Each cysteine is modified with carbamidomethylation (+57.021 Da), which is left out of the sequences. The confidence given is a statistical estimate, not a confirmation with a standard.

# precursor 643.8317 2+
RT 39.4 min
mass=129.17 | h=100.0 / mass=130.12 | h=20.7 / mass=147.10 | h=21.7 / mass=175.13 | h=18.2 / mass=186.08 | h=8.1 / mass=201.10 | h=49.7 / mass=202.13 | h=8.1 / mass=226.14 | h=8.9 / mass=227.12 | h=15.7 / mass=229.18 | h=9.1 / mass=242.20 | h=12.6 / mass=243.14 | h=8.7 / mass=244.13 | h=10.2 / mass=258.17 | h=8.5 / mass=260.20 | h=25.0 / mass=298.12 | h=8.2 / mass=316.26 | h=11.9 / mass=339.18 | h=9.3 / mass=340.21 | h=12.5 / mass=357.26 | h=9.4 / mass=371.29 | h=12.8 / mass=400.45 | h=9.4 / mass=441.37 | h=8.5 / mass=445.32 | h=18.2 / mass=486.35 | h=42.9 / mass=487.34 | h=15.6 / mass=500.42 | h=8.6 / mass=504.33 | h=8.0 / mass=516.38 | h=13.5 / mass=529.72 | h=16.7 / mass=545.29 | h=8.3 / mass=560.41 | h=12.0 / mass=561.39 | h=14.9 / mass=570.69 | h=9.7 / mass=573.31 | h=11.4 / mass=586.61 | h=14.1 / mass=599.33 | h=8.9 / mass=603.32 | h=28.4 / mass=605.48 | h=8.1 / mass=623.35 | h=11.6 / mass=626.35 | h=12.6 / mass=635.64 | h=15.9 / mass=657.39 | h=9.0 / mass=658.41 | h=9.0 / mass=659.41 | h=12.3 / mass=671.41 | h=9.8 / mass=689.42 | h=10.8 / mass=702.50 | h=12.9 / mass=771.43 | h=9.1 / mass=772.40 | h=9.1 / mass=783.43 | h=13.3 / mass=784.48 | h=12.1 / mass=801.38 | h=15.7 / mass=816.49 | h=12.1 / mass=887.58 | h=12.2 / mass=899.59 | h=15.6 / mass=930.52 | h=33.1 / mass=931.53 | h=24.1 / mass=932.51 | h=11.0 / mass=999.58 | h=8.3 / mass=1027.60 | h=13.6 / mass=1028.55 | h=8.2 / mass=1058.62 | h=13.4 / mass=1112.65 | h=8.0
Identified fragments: {"y1 +K": 147.10, "y2 +L": 260.20, "y4 +PE": 486.35, "y5 +H": 623.35, "y6 +C": 783.43, "y7 +F": 930.52, "y8 +K": 1058.62, "y9^2 +L": 586.61, "b2 +DL": 229.18, "b3 +K": 357.26, "b4 +F": 504.33, "b6 +CH": 801.38, "b8 +PE": 1027.60, "y1-18": 129.17, "y2-18": 242.20, "y3-18": 371.29, "b3-18": 339.18, "b3-17": 340.21, "a2": 201.10, "a9": 1112.65, "y7 13C": 931.53, "b8 13C": 1028.55}
Best match: DLKFCHPELK - almost certain
PTMs: only the fixed ones
Chemical formula: C58H91N15O16S
Precursor mass error: -0.0 ppm
Backbone bonds with an ion: 8 of 9
Protein: Collagen alpha-1(III) chain (Col3a1, P08121)
Residues: 1262-1271
Protein's organism: Mus musculus
Precursor neutral mass: 1285.649 Da
Residues the ladder does not order: P7-E8

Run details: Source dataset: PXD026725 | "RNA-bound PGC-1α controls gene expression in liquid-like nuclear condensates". The sample material stems from Mus musculus. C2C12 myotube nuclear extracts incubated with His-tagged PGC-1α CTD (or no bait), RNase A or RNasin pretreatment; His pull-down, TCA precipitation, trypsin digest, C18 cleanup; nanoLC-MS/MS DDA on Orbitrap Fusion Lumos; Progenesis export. The enzyme used for digestion was trypsin. The fragment scans are low resolution (about ±0.5 m/z).